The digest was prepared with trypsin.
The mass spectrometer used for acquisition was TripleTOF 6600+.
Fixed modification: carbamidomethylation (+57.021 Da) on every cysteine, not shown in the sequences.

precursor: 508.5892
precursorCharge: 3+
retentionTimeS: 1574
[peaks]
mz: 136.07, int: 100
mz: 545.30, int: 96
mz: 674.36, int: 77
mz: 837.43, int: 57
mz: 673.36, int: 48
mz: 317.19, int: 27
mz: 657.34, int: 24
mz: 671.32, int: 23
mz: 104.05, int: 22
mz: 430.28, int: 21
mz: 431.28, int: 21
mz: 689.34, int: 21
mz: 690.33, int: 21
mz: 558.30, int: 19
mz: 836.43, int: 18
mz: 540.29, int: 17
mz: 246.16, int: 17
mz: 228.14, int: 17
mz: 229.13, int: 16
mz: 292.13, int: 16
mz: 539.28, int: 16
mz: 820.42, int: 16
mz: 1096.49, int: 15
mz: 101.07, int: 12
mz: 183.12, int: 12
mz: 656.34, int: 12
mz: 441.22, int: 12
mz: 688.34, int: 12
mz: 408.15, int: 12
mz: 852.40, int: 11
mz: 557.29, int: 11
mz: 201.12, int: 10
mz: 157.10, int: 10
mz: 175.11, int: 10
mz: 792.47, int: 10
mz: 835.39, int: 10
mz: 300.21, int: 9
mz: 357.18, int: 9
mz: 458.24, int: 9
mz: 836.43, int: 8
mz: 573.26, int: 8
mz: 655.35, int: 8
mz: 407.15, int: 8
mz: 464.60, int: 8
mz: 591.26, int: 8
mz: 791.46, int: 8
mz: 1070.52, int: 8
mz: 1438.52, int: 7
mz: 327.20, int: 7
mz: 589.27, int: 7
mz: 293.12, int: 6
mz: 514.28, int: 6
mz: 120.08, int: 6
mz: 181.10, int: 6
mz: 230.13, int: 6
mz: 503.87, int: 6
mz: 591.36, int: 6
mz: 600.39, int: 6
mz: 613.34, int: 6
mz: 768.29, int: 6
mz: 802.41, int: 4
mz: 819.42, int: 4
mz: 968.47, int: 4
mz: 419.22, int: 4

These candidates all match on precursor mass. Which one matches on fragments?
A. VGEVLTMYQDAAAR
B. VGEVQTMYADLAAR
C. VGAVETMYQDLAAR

Answer: C, VGAVETMYQDLAAR. Count the b and y ions that match: 3 for A, 5 for B and 11 for C.

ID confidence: 99%
Peak labels: y2 246.16, y3 317.19, y4 430.28, y5 545.30, y6 673.36, y7 836.43, b2 157.10, b3 228.14, b4 327.20, b6 557.29, b7 688.34, y2-NH3 229.13, y6-H2O 655.35, y6-NH3 656.34, b6-H2O 539.28, int(YQ) 292.13, int(QDL) 357.18, int(YQD) 407.15, imm. Q 101.07, imm. M 104.05, imm. Y 136.07